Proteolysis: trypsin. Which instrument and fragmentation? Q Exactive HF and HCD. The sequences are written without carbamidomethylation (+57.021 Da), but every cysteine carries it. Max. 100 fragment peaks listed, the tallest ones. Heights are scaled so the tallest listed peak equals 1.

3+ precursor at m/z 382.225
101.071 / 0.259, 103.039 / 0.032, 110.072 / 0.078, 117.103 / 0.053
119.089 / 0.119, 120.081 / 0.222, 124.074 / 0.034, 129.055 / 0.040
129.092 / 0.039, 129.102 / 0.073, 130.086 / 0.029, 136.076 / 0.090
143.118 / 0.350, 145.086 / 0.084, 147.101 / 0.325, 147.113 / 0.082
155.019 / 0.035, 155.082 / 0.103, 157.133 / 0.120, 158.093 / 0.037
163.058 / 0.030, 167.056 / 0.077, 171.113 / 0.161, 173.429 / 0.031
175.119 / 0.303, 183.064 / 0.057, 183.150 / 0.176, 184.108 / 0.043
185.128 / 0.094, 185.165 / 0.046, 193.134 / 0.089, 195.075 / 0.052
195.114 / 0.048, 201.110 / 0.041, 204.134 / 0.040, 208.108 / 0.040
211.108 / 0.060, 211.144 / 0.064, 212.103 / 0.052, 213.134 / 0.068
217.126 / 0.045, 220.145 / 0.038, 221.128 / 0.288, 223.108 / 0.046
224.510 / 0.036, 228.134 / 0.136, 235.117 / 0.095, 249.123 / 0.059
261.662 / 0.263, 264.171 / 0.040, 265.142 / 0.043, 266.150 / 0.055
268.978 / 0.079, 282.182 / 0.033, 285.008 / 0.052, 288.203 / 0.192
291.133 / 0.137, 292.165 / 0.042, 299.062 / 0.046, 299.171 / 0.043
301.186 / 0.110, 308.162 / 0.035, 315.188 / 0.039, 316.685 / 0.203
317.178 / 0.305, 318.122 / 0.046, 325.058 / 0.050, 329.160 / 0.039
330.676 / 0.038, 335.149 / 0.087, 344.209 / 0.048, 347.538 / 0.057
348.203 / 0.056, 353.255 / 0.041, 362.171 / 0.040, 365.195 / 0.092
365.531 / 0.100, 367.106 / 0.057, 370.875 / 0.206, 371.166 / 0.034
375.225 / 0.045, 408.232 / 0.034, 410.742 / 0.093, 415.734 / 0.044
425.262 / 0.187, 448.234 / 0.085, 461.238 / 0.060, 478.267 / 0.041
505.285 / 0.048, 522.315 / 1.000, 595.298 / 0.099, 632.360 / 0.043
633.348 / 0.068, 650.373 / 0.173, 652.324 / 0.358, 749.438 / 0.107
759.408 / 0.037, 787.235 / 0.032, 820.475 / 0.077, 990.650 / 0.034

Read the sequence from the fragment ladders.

The precursor appears at m/z 382.225 with charge 3+; its neutral mass is 1143.653 Da.

The y ladder begins at 19.018 (water plus a proton) and is read from the C-terminus:
y1 175.119: +156.101 = R
y2 288.203: +113.084 = L/I
y3 425.262: +137.059 = H
y4 522.315: +97.053 = P
y5 650.373: +128.058 = Q
y6 749.438: +99.065 = V
y7 820.475: +71.037 = A
Between the last y ion and the whole peptide (MH+): 324.19 = a gap (residues unknown)

Reading, N- to C-terminus: {324.19}AVQPHLR (unresolved stretches are given as masses). L stands for leucine or isoleucine, which have the same mass.

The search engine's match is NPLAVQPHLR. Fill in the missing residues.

NPL accounts for the 324.19 gap (calc. 324.180).
Total: 1143.651 Da calculated, 1143.653 Da from the precursor.

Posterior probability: 99%
Explained peaks:
  175.119 y_1
  288.203 y_2
  425.262 y_3
  213.134 y_3^2
  522.315 y_4
  261.662 y_4^2
  650.373 y_5
  749.438 y_6
  375.225 y_6^2
  820.475 y_7
  410.742 y_7^2
  344.209 y_9^3
  212.103 b_2
  158.093 y_1-17
  408.232 y_3-17
  505.285 y_4-17
  633.348 y_5-17
  317.178 y_5-17^2
  195.075 b_2-17
  308.162 b_3-17
  478.267 b_5-17
  184.108 a_2
  282.182 int. PLA
  299.171 int. AVQ
  348.203 int. PHL
  101.071 imm. Q
  110.072 imm. H